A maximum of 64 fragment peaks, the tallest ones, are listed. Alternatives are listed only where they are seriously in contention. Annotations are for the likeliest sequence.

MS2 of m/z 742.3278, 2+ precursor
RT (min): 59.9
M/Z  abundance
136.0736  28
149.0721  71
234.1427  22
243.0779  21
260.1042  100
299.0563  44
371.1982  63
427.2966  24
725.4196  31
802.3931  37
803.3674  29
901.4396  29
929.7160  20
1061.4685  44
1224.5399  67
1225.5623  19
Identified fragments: {"imm(Y)": 136.0736, "y2": 234.1427, "b2-17": 243.0779, "b2": 260.1042, "y3": 371.1982, "y7": 802.3931, "y8": 901.4396, "y9": 1061.4685, "y10": 1224.5399}
Top candidate: MQYC(cam)VSC(cam)AIHSK
ID confidence: secure
Mods: carbamidomethylation on C4 and carbamidomethylation on C7
Molecular formula: C61H98N18O19S3
Monoisotopic mass: 1482.6418 Da
Precursor mass error: -0.5 ppm
Matched intensity: 63%
Bond coverage: 6 of 11
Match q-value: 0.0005
Precursor neutral mass: 1482.641 Da

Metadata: Sample details: organism: Nicotiana benthamiana. The peptides come from proteins digested with trypsin. Acquisition: HCD on Orbitrap Exploris 480.